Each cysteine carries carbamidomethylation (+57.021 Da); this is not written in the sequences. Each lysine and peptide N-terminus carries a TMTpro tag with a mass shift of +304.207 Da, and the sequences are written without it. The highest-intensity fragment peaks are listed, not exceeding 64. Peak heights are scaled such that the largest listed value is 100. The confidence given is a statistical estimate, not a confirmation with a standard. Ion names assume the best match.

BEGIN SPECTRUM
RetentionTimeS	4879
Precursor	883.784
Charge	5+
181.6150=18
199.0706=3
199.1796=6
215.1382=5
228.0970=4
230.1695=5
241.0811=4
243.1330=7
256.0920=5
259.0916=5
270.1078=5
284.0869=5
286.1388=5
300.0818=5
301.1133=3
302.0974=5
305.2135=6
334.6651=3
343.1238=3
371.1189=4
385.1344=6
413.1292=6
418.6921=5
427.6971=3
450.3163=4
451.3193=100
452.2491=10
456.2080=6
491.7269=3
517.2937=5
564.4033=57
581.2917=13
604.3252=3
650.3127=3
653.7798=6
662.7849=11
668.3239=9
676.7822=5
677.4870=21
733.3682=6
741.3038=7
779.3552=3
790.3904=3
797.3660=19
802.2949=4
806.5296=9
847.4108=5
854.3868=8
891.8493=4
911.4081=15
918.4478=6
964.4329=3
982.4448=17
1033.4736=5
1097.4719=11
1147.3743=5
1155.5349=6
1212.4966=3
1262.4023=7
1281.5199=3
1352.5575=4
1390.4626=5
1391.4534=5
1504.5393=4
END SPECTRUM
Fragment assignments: 451.3193 is y1, 564.4033 is y2, 677.4870 is y3, 806.5296 is y4, 452.2491 is b1, 581.2917 is b2, 668.3239 is b3, 797.3660 is b4, 854.3868 is b5, 911.4081 is b6, 982.4448 is b7, 1097.4719 is b8, 1212.4966 is b9, 517.2937 is b2-CH4SO, 604.3252 is b3-CH4SO, 650.3127 is b3-H2O, 733.3682 is b4-CH4SO, 779.3552 is b4-H2O, 790.3904 is b5-CH4SO, 847.4108 is b6-CH4SO, 918.4478 is b7-CH4SO, 964.4329 is b7-H2O, 1033.4736 is b8-CH4SO, 1281.5199 is b10-H3PO4, 1352.5575 is b11-H3PO4, 215.1382 is int(LE-CO), 241.0811 is int(EE-H2O), 243.1330 is int(LE), 259.0916 is int(EE), 286.1388 is int(GDL), 301.1133 is int(GGAD), 302.0974 is int(ADD), 305.2135 is cleaved tag
Best candidate: M[+15.9949]ESEGGADDS[+79.9663]AEEGDLLDDDDNEDRGDDQLELIK (prob. 90%)
Elemental formula: C162[13C]14H279N42[15N]4O81PS
Theoretical neutral mass: 4413.8936 Da
Share of listed intensity explained: 69%
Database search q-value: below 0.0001
Measured neutral mass: 4413.884 Da
Order taken from the database: S10-L30

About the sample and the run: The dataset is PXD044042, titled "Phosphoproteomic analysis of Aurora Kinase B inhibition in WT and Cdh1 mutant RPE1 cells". Organism(s): Homo sapiens. Sample conditions: strain: RPE1; material: cells; tmt mix: wild type and Cdh1 mutant, barasertib and untreated. The protease used was trypsin. The fragmentation method was HCD, and the measurements were made on Orbitrap Eclipse.